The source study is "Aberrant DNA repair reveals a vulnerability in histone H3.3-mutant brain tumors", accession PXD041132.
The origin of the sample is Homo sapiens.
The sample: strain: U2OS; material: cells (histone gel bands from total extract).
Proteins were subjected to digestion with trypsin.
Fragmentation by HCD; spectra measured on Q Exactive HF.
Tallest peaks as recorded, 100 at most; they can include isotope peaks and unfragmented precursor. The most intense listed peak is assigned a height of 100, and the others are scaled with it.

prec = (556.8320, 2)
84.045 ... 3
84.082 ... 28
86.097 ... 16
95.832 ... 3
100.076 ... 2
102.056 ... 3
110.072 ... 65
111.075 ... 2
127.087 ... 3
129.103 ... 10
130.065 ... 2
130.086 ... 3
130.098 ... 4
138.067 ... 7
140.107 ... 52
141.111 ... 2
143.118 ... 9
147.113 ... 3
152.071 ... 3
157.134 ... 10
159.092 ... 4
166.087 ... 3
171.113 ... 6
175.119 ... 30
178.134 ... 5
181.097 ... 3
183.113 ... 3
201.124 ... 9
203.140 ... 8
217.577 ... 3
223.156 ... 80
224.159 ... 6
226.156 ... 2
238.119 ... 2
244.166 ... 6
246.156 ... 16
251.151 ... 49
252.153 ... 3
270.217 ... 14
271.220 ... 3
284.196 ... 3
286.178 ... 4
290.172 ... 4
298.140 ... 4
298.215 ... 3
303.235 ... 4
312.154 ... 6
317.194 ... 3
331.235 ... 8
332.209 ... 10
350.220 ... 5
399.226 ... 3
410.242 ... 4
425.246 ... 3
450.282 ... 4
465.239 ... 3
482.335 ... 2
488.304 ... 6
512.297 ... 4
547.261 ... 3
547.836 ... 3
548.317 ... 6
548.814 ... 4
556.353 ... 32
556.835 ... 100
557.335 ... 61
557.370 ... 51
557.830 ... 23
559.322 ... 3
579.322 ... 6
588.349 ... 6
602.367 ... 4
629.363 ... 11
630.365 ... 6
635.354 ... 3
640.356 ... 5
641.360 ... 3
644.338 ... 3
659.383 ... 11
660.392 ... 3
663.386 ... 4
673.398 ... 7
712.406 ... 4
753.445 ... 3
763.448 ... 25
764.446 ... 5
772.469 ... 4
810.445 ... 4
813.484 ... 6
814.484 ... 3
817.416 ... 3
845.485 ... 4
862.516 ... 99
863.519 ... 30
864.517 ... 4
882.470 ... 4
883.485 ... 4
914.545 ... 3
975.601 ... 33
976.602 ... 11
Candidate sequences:
1) HIVK(prop)EFKR - fairly confident
Theoretical neutral mass: 1111.6502 Da
Precursor mass error: -0.7 ppm
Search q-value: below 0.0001
Species: Homo sapiens
Measured neutral mass: 1111.649 Da
Stretches of unproven order: F6-K7
Annotated peaks:
175.119 y1
450.282 y3
579.322 y4
763.448 y5
862.516 y6
975.601 y7
488.304 y7^2
251.151 b2
350.220 b3
663.386 b5
845.485 y6-NH3
332.209 b3-H2O
223.156 a2
548.317 parent-NH3^2
556.835 parent^2
284.196 VK(prop) internal
84.045 E-H2O immonium
84.082 K-NH3 immonium
86.097 L/I immonium
102.056 E immonium
110.072 H immonium
111.075 H immonium iso1
224.159 a2 iso1
252.153 b2 iso1
548.814 parent-NH3^2 iso1
557.335 parent^2 iso1
764.446 y5 iso1
863.519 y6 iso1
864.517 y6 iso2
976.602 y7 iso1